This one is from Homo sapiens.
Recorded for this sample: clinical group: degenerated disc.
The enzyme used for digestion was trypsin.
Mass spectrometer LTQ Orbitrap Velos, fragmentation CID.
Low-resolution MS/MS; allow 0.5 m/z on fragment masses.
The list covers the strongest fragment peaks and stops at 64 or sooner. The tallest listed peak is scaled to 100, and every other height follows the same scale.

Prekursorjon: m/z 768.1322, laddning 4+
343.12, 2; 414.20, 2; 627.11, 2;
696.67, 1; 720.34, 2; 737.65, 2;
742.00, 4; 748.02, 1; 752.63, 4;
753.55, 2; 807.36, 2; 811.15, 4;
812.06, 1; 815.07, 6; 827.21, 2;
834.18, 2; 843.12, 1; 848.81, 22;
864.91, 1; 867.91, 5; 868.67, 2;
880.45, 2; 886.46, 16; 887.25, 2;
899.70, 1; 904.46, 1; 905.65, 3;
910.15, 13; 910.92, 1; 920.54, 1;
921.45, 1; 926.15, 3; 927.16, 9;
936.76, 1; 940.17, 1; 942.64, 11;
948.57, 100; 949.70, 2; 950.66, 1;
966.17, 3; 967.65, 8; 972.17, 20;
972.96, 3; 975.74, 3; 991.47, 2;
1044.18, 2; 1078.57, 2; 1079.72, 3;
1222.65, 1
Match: no peptide assigned
Precursor neutral mass: 3068.500 Da